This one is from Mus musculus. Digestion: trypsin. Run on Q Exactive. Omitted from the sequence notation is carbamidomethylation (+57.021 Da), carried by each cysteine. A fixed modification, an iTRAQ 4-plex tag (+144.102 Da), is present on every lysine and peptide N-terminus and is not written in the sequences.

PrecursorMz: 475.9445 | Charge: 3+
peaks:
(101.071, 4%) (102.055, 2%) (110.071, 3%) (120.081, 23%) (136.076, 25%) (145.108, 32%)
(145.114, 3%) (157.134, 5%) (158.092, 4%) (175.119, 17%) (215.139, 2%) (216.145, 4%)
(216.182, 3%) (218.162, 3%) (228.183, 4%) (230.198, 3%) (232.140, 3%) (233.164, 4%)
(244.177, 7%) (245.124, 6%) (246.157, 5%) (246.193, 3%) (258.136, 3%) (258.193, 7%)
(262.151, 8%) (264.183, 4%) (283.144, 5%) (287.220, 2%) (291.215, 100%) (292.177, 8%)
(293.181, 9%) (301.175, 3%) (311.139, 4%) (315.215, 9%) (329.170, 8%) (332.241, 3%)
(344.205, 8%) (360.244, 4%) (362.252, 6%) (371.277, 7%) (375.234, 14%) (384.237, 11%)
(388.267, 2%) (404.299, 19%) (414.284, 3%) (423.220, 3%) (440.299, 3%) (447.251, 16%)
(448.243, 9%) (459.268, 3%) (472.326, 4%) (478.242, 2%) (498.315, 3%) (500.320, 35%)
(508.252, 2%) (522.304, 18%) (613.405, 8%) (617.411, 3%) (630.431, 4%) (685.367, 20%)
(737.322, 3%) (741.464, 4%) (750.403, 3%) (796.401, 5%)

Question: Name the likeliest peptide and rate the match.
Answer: LLELQYFISR
Match probability: 99%

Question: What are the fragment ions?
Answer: 101.071 is imm Q; 102.055 is imm E; 120.081 is imm F; 136.076 is imm Y; 145.108 is whole tag; 158.092 is y1-NH3+; 175.119 is y1+; 230.198 is a1+; 245.124 is y2-NH3+; 258.193 is b1+; 262.151 is y2+; 371.277 is b2+; 375.234 is y3+; 472.326 is a3+; 500.320 is b3+; 522.304 is y4+; 613.405 is b4+; 685.367 is y5+; 741.464 is b5+; 796.401 is y6-NH3+

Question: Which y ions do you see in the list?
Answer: y1, y2, y3, y4 and y5.

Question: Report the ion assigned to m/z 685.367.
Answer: The peak at m/z 685.367 is the ion y5+, which here means the last 5 residues (YFISR), charge 1+.

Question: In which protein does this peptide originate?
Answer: Golgi apparatus protein 1 (Glg1, Q61543), residues 542 to 551.